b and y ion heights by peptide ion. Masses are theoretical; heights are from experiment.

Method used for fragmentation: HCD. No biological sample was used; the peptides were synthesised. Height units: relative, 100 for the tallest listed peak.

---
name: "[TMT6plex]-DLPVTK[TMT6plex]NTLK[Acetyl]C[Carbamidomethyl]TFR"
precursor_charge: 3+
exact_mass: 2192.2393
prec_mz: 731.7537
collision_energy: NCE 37
peaks:
- mass: 345.197
  height: 100
  assignment: "b1"
- mass: 458.281
  height: 53
  assignment: "b2"
- mass: 868.490
  height: 52
  assignment: "y12^2"
- mass: 175.119
  height: 33
  assignment: "y1"
- mass: 720.945
  height: 29
  assignment: "b9^2"
- mass: 925.032
  height: 26
  assignment: "y13^2"
- mass: 664.403
  height: 22
  assignment: "b8^2"
- mass: 770.429
  height: 17
  assignment: "y10^2"
- mass: 805.998
  height: 17
  assignment: "b10^2"
- mass: 654.402
  height: 15
  assignment: "b4"
- mass: 613.879
  height: 13
  assignment: "b7^2"
- mass: 1081.546
  height: 13
  assignment: "y8"
- mass: 753.371
  height: 11
  assignment: "y5"
- mass: 866.455
  height: 11
  assignment: "y6"
- mass: 556.858
  height: 10
  assignment: "b6^2"
- mass: 967.503
  height: 10
  assignment: "y7"
- mass: 719.906
  height: 9
  assignment: "y9^2"
- mass: 583.266
  height: 8
  assignment: "y4"
- mass: 886.013
  height: 8
  assignment: "b11^2"
- mass: 322.187
  height: 7
  assignment: "y2"
- mass: 555.334
  height: 7
  assignment: "b3"
- mass: 423.235
  height: 6
  assignment: "y3"
- mass: 755.450
  height: 6
  assignment: "b5"
- mass: 936.537
  height: 5
  assignment: "b12^2"
- mass: 819.964
  height: 4
  assignment: "y11^2"

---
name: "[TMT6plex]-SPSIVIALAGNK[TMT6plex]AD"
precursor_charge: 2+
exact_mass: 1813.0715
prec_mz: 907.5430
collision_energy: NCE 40
peaks:
- mass: 317.202
  height: 100
  assignment: "b1"
- mass: 713.440
  height: 83
  assignment: "b5"
- mass: 614.371
  height: 74
  assignment: "b4"
- mass: 501.287
  height: 53
  assignment: "b3"
- mass: 733.404
  height: 47
  assignment: "y5"
- mass: 826.524
  height: 47
  assignment: "b6"
- mass: 897.561
  height: 45
  assignment: "b7"
- mass: 804.441
  height: 42
  assignment: "y6"
- mass: 988.562
  height: 37
  assignment: "y8"
- mass: 917.525
  height: 28
  assignment: "y7"
- mass: 1101.646
  height: 22
  assignment: "y9"
- mass: 562.340
  height: 21
  assignment: "y3"
- mass: 1010.645
  height: 15
  assignment: "b8"
- mass: 676.383
  height: 14
  assignment: "y4"
- mass: 1200.715
  height: 14
  assignment: "y10"
- mass: 805.506
  height: 11
  assignment: "b12^2"
- mass: 1497.884
  height: 10
  assignment: "y13"
- mass: 1081.682
  height: 7
  assignment: "b9"
- mass: 841.024
  height: 5
  assignment: "b13^2"
- mass: 414.255
  height: 4
  assignment: "b2"
- mass: 1313.799
  height: 4
  assignment: "y11"
- mass: 1252.746
  height: 3
  assignment: "b11"

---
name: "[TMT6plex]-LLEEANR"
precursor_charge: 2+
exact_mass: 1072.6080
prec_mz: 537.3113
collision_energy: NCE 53
peaks:
- mass: 343.254
  height: 100
  assignment: "b1"
- mass: 175.119
  height: 99
  assignment: "y1"
- mass: 456.338
  height: 52
  assignment: "b2"
- mass: 585.381
  height: 44
  assignment: "b3"
- mass: 360.199
  height: 31
  assignment: "y3"
- mass: 714.424
  height: 14
  assignment: "b4"
- mass: 489.242
  height: 13
  assignment: "y4"
- mass: 289.162
  height: 10
  assignment: "y2"
- mass: 618.284
  height: 4
  assignment: "y5"
- mass: 731.368
  height: 3
  assignment: "y6"

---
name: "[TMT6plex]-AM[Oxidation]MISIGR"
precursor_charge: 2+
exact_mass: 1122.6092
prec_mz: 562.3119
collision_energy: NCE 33
peaks:
- mass: 175.119
  height: 100
  assignment: "y1"
- mass: 432.257
  height: 48
  assignment: "y4"
- mass: 301.207
  height: 44
  assignment: "b1"
- mass: 779.399
  height: 35
  assignment: "b5"
- mass: 579.283
  height: 25
  assignment: "b3"
- mass: 692.367
  height: 22
  assignment: "b4"
- mass: 892.483
  height: 20
  assignment: "b6"
- mass: 823.416
  height: 17
  assignment: "y7"
- mass: 949.505
  height: 15
  assignment: "b7"
- mass: 232.140
  height: 14
  assignment: "y2"
- mass: 545.341
  height: 14
  assignment: "y5"
- mass: 345.224
  height: 10
  assignment: "y3"

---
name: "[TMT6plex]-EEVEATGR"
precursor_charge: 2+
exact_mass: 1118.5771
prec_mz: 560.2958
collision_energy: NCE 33
peaks:
- mass: 404.225
  height: 100
  assignment: "y4"
- mass: 716.366
  height: 85
  assignment: "b4"
- mass: 787.404
  height: 59
  assignment: "b5"
- mass: 175.119
  height: 54
  assignment: "y1"
- mass: 488.255
  height: 46
  assignment: "b2"
- mass: 632.336
  height: 34
  assignment: "y6"
- mass: 587.324
  height: 31
  assignment: "b3"
- mass: 761.379
  height: 31
  assignment: "y7"
- mass: 359.213
  height: 30
  assignment: "b1"
- mass: 945.473
  height: 28
  assignment: "b7"
- mass: 888.451
  height: 25
  assignment: "b6"
- mass: 533.268
  height: 17
  assignment: "y5"
- mass: 232.140
  height: 10
  assignment: "y2"
- mass: 333.188
  height: 9
  assignment: "y3"

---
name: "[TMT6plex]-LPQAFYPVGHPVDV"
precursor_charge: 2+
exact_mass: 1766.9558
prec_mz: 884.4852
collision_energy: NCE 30
peaks:
- mass: 343.254
  height: 100
  assignment: "b1"
- mass: 429.234
  height: 98
  assignment: "y4"
- mass: 949.534
  height: 83
  assignment: "b6"
- mass: 670.372
  height: 55
  assignment: "b10^2"
- mass: 786.471
  height: 50
  assignment: "b5"
- mass: 1202.677
  height: 43
  assignment: "b9"
- mass: 825.946
  height: 33
  assignment: "b13^2"
- mass: 819.436
  height: 29
  assignment: "y8"
- mass: 1339.736
  height: 26
  assignment: "b10"
- mass: 639.403
  height: 23
  assignment: "b4"
- mass: 768.432
  height: 22
  assignment: "b12^2"
- mass: 1145.656
  height: 22
  assignment: "b8"
- mass: 623.315
  height: 15
  assignment: "y6"
- mass: 1425.716
  height: 15
  assignment: "y13"
- mass: 718.898
  height: 10
  assignment: "b11^2"
- mass: 566.293
  height: 9
  assignment: "y5"
- mass: 233.113
  height: 8
  assignment: "y2"
- mass: 568.366
  height: 8
  assignment: "b3"
- mass: 332.182
  height: 5
  assignment: "y3"
- mass: 982.499
  height: 5
  assignment: "y9"
- mass: 1046.587
  height: 4
  assignment: "b7"
- mass: 713.362
  height: 3
  assignment: "y13^2"
- mass: 440.307
  height: 2
  assignment: "b2"
- mass: 722.383
  height: 2
  assignment: "y7"
- mass: 1129.568
  height: 2
  assignment: "y10"
- mass: 1200.605
  height: 2
  assignment: "y11"

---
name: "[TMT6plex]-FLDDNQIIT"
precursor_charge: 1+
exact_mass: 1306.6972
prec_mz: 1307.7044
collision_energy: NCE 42
peaks:
- mass: 720.377
  height: 100
  assignment: "b4"
- mass: 377.239
  height: 98
  assignment: "b1"
- mass: 605.350
  height: 68
  assignment: "b3"
- mass: 834.419
  height: 42
  assignment: "b5"
- mass: 490.323
  height: 29
  assignment: "b2"
- mass: 962.478
  height: 17
  assignment: "b6"

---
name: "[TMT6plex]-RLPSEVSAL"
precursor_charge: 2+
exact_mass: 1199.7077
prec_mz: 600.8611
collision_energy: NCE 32
peaks:
- mass: 499.795
  height: 100
  assignment: "b7^2"
- mass: 535.314
  height: 100
  assignment: "b8^2"
- mass: 406.745
  height: 59
  assignment: "b5^2"
- mass: 456.279
  height: 35
  assignment: "b6^2"
- mass: 203.139
  height: 26
  assignment: "y2"
- mass: 132.102
  height: 18
  assignment: "y1"
- mass: 812.483
  height: 15
  assignment: "b5"
- mass: 911.551
  height: 12
  assignment: "b6"
- mass: 386.271
  height: 10
  assignment: "b1"
- mass: 290.171
  height: 9
  assignment: "y3"
- mass: 998.583
  height: 9
  assignment: "b7"
- mass: 342.224
  height: 4
  assignment: "b4^2"
- mass: 702.367
  height: 4
  assignment: "y7"
- mass: 1069.620
  height: 4
  assignment: "b8"
- mass: 815.451
  height: 2
  assignment: "y8"
- mass: 518.282
  height: 1
  assignment: "y5"
- mass: 683.440
  height: 1
  assignment: "b4"

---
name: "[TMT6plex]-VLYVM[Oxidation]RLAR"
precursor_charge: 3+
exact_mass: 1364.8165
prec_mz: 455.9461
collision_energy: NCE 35
peaks:
- mass: 605.386
  height: 100
  assignment: "b3"
- mass: 442.323
  height: 96
  assignment: "b2"
- mass: 175.119
  height: 45
  assignment: "y1"
- mass: 329.239
  height: 38
  assignment: "b1"
- mass: 359.240
  height: 23
  assignment: "y3"
- mass: 704.454
  height: 20
  assignment: "b4"
- mass: 246.156
  height: 11
  assignment: "y2"
- mass: 258.174
  height: 9
  assignment: "y4^2"
- mass: 504.299
  height: 5
  assignment: "b6^2"
- mass: 515.341
  height: 3
  assignment: "y4"
- mass: 560.841
  height: 3
  assignment: "b7^2"
- mass: 596.360
  height: 3
  assignment: "b8^2"

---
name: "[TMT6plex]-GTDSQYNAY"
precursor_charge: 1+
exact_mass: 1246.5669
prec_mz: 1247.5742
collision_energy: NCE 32
peaks:
- mass: 503.266
  height: 100
  assignment: "b3"
- mass: 995.463
  height: 89
  assignment: "b7"
- mass: 718.357
  height: 86
  assignment: "b5"
- mass: 881.420
  height: 50
  assignment: "b6"
- mass: 1066.500
  height: 39
  assignment: "b8"
- mass: 590.298
  height: 32
  assignment: "b4"
- mass: 388.239
  height: 9
  assignment: "b2"
- mass: 287.192
  height: 8
  assignment: "b1"